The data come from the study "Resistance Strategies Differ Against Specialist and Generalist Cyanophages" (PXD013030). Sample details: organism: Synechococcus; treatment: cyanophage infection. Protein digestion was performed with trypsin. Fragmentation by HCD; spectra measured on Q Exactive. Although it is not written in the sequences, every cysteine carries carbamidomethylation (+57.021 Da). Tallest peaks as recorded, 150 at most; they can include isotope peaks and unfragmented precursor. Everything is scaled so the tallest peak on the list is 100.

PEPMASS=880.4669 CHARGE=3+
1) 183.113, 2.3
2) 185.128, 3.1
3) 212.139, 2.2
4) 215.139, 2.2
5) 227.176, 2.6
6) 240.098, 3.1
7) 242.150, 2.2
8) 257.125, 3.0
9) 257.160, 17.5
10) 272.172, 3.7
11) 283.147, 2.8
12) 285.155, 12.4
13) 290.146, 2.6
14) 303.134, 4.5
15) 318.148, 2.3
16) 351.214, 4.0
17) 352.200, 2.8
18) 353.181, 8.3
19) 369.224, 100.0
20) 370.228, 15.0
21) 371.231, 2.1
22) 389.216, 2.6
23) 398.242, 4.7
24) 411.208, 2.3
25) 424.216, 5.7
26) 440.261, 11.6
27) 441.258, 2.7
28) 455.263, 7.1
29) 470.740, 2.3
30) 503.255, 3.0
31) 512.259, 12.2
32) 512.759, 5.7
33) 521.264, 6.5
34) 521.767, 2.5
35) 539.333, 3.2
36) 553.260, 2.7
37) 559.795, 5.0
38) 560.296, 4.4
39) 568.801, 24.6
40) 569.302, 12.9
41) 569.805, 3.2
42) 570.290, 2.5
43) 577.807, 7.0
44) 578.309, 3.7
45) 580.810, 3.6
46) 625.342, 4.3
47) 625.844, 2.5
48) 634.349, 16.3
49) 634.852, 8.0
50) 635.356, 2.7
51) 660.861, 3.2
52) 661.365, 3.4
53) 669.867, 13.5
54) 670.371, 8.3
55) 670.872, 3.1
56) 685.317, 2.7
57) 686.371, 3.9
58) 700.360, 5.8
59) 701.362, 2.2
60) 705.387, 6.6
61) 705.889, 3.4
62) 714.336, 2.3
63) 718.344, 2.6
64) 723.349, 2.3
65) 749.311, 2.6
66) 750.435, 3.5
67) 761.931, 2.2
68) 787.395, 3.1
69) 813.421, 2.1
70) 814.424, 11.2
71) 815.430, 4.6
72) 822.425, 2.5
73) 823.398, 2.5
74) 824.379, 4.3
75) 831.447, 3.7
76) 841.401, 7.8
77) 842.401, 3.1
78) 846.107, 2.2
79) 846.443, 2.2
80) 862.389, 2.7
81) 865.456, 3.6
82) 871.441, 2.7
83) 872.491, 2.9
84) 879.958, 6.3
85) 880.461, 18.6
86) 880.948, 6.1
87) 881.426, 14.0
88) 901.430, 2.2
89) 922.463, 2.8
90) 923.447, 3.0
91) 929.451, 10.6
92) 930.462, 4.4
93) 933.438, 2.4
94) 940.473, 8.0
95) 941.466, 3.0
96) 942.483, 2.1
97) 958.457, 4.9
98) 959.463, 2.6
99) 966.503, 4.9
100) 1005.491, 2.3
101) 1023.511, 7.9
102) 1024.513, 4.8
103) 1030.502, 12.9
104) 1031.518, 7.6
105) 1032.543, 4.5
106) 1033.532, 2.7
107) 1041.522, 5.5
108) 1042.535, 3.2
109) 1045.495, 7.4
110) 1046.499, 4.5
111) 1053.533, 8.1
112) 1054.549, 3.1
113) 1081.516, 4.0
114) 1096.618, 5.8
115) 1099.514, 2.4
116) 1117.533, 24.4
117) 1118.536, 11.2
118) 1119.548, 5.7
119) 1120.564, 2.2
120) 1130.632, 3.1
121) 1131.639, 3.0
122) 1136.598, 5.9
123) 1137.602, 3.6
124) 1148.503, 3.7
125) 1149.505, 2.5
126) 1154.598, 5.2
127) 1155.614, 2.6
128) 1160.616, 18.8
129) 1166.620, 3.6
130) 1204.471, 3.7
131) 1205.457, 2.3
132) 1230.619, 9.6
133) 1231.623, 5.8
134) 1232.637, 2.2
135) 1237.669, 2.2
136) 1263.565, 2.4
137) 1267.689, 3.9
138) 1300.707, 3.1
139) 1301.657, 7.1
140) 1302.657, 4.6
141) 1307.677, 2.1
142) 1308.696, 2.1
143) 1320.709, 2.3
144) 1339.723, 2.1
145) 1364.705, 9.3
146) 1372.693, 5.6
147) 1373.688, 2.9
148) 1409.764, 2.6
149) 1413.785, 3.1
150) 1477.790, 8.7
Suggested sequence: QQLAEDGVVTILAAISTDGAM[+15.9949]VAPPR
Certainty: 90%
PTMs: oxidation on M21; Formula: C113H191N31O39S; Calculated mass: 2638.3636 Da; Mass error: +5.8 ppm; Bonds covered: 19 of 25; Measured neutral mass: 2638.379 Da; Residues the ladder does not order: L3-E5, G7-V8, G19-A20, P25-R26
Assignments:
ion	m/z
int LA	185.128
int TI	215.139
int IL	227.176
b2-NH3	240.098
int QL	242.150
b2	257.125
y2	272.172
int AM[+15.9949]V	318.148
y3-H2O	351.214
b3-H2O	352.200
b3-NH3	353.181
y3	369.224
y3 isotope	370.228
y3 2nd isotope	371.231
b4-NH3	424.216
y4	440.261
y5	539.333
b5-NH3	553.260
b5	570.290
b6	685.317
y6	686.371
y8	814.424
y8 isotope	815.430
b8-H2O	823.398
b8-NH3	824.379
b8	841.401
b8 isotope	842.401
y9-CH4SO	865.456
precursor+++	880.461
b9-H2O	922.463
b9-NH3	923.447
y9	929.451
y9 isotope	930.462
b9	940.473
y10-CH4SO	966.503
b10-H2O	1023.511
b10-H2O isotope	1024.513
y10	1030.502
b10	1041.522
y11-CH4SO	1053.533
y11-H2O	1099.514
y11	1117.533
y11 isotope	1118.536
y11 2nd isotope	1119.548
b11-H2O	1136.598
b11-H2O isotope	1137.602
b11	1154.598
y12-CH4SO	1166.620
y12	1230.619
y12 isotope	1231.623
b12	1267.689
y13	1301.657
y13 isotope	1302.657
y14-CH4SO	1308.696
b13-H2O	1320.709
y14	1372.693
y14 isotope	1373.688
b14	1409.764